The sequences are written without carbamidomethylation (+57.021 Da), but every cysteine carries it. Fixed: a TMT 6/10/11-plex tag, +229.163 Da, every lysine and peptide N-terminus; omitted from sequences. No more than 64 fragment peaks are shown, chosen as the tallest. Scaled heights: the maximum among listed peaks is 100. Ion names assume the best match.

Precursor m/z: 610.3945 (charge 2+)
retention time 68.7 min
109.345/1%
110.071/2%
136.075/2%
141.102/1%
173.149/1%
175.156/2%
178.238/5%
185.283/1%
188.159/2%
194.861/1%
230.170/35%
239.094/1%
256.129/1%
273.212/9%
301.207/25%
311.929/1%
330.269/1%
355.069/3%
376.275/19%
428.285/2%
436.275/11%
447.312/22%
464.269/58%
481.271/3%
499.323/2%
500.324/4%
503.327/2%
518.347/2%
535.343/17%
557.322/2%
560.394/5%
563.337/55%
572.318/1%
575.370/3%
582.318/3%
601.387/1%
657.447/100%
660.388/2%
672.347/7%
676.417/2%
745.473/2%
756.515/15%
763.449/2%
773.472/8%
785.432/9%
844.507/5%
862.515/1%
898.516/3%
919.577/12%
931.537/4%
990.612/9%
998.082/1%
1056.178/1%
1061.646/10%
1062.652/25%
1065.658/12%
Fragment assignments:
376.275  y1 +K
447.312  y2 +A
560.394  y3 +I
657.447  y4 +P
756.515  y5 +V
919.577  y6 +Y
301.207  b1 +A
464.269  b2 +Y
563.337  b3 +V
660.388  b4 +P
773.472  b5 +I
844.507  b6 +A
273.212  a1
436.275  a2
535.343  a3
745.473  a5
601.387  prec-H2O++
136.075  Y immonium
230.170  intact tag
Putative IDs: {"AYVPIAK": "99%"}
Mods: only the fixed ones; Elemental formula: C53[13C]8H100N10[15N]2O13; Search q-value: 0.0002; Source protein: PKD domain-containing protein (GPNMB, A0ABI7XZD3); Stretches of unproven order: none

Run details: Sampled organism(s): Felis catus. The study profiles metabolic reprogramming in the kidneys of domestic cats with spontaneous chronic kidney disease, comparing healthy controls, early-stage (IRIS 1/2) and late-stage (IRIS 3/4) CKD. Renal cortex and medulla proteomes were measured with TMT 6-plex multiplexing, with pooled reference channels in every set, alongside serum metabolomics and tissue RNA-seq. Experimental condition: material: kidney cortex. Proteins were proteolysed with trypsin. Source instrument: Orbitrap Fusion Lumos.